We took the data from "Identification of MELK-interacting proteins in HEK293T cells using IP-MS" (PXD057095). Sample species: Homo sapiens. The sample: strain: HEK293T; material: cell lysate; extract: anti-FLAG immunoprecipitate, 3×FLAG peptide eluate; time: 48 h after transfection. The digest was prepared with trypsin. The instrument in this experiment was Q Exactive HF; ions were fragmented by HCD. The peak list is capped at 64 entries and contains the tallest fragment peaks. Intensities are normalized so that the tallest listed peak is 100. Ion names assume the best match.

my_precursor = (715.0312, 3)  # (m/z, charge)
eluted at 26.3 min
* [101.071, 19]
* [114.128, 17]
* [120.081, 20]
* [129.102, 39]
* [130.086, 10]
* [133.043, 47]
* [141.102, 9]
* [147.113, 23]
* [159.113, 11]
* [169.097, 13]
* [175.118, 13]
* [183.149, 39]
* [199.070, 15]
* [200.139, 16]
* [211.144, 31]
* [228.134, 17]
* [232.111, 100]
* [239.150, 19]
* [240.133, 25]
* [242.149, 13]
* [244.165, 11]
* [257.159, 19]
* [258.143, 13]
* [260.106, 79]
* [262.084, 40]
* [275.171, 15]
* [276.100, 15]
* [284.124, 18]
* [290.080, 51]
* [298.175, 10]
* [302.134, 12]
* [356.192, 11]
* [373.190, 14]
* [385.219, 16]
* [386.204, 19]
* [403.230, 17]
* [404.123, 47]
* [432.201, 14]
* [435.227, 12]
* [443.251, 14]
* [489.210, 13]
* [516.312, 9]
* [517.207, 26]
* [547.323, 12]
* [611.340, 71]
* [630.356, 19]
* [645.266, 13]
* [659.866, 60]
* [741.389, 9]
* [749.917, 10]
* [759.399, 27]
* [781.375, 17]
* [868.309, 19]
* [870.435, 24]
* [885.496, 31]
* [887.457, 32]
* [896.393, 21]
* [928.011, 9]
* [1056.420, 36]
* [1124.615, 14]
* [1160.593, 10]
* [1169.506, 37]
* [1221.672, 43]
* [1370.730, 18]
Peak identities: y1 +K = 147.11 | y2 +Q = 275.17 | y3 +Q = 403.23 | y4 +I = 516.31 | y5 +N = 630.36 | y6 +E = 759.40 | y7 +Q = 887.46 | y10 +SSV = 1160.59 | y12 +PL = 1370.73 | y13²⁺ +K = 749.92 | b2 +C[Carbamidomethyl]E = 290.08 | b3 +N = 404.12 | b4 +I = 517.21 | b5 +Q = 645.27 | y1-H2O = 129.10 | y1-NH3 = 130.09 | y2-H2O = 257.16 | y2-NH3 = 258.14 | y3-H2O = 385.22 | y3-NH3 = 386.20 | y6-H2O = 741.39 | y7-NH3 = 870.44 | y7-H2O²⁺ = 435.23 | a1 = 133.04 | a2 = 262.08 | a4 = 489.21 | PLS internal = 298.18 | NIQ internal = 356.19 | imm(Q) = 101.07
Putative peptide: C[Carbamidomethyl]ENIQKPLSSVQENIQQK, 99%
Mods: carbamidomethylation on C1
Elemental formula: C89H151N27O32S
Monoisotopic mass: 2142.0739 Da
Precursor mass error: -1.0 ppm
Bonds covered: 13 of 17
Source protein: Kinesin-like protein KIF11 (KIF11, P52732)
Position in protein: 740-757
Taxon: Homo sapiens
Neutral mass: 2142.072 Da